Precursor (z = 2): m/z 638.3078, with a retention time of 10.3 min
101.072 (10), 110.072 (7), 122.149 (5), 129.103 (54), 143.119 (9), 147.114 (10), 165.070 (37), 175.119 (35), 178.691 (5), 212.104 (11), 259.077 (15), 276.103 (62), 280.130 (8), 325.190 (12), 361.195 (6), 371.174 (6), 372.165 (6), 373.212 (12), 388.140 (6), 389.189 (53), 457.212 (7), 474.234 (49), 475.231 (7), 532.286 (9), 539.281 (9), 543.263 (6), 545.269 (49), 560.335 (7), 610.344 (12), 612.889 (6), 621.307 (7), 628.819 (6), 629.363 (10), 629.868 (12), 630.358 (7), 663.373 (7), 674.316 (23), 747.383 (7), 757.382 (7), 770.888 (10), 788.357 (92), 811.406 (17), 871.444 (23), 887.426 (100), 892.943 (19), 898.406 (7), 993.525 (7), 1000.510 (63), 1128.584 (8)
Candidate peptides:
1. M(+15.99)QLVNEAPSDR, probability 0.99
Elemental formula: C51H86N16O20S
Error: +6.7 ppm
Share of listed intensity explained: 63%
Backbone bonds with an ion: 8 of 10
Species: Acididesulfobacillus acetoxydans
Order not shown by the fragments: P8-D10
Explained peaks: 175.119 y1 | 474.234 y4 | 545.269 y5 | 674.316 y6 | 788.357 y7 | 887.426 y8 | 1000.510 y9 | 1128.584 y10 | 276.103 b2 | 389.189 b3 | 457.212 y4-NH3 | 212.104 b2-CH4SO | 259.077 b2-NH3 | 325.190 b3-CH4SO | 371.174 b3-H2O | 372.165 b3-NH3 | 361.195 a3 | 101.072 imm. Q

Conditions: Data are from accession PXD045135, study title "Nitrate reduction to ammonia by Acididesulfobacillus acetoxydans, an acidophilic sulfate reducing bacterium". Species of origin: Acididesulfobacillus acetoxydans. Sample conditions: strain: DSM 29876; material: cells; medium: anoxic basal medium with glycerol and yeast extract; time: mid-exponential phase; treatment: nitrate as electron acceptor (20 mM nitrate). Protein cleavage by trypsin. The peptide ions were fragmented by HCD; the mass spectrometer was Orbitrap Exploris 480.